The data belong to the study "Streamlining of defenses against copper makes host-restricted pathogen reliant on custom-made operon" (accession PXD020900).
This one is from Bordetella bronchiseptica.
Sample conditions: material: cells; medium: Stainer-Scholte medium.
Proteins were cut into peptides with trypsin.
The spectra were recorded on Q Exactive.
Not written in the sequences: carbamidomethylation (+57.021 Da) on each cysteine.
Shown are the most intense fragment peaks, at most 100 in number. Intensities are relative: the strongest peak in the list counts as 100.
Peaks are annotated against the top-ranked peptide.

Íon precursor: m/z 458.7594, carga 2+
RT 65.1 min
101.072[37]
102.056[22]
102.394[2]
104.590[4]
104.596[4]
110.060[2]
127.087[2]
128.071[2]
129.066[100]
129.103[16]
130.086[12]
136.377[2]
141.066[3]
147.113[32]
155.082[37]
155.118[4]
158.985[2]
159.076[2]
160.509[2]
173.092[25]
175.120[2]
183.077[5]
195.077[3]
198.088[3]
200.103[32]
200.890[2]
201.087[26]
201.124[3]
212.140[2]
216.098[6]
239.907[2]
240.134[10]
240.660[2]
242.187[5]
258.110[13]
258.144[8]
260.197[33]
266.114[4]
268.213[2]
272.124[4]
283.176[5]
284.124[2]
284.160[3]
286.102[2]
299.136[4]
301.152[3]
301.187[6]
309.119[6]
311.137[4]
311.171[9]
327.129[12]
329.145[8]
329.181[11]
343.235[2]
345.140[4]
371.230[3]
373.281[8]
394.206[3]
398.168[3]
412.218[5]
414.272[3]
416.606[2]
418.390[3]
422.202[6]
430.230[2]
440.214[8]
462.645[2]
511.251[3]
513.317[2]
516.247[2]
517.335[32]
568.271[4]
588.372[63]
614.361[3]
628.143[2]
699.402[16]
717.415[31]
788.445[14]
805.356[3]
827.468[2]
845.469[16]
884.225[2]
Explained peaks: 147.113 is y1, 260.197 is y2, 373.281 is y3, 517.335 is y5, 588.372 is y6, 717.415 is y7, 788.445 is y8, 845.469 is y9, 129.066 is b2, 200.103 is b3, 329.145 is b4, 129.103 is y1-H2O, 130.086 is y1-NH3, 242.187 is y2-H2O, 699.402 is y7-H2O, 827.468 is y9-H2O, 311.137 is b4-H2O, 101.072 is a2, 301.152 is a4, 173.092 is AE-CO internal, 183.077 is AE-H2O internal, 198.088 is AGS-H2O internal, 201.087 is AE internal, 201.124 is SI internal, 216.098 is AGS internal, 240.134 is GSI-H2O internal, 258.110 is GAE internal, 258.144 is GSI internal, 272.124 is AEA internal, 329.181 is AGSI internal, 345.140 is EAGS internal, 371.230 is GSIL internal, 102.056 is E immonium
Proposed peptide: AGAEAGSILK
Estimated confidence: very high
Elemental formula: C39H69N11O14; Mass error: +1.9 ppm; Cleavages seen: 8 of 9; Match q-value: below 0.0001; Protein match: Large ribosomal subunit protein uL3 (rplC, Q7WRC5); Measured neutral mass: 915.504 Da; Order not fixed by the main ion series: G6-S7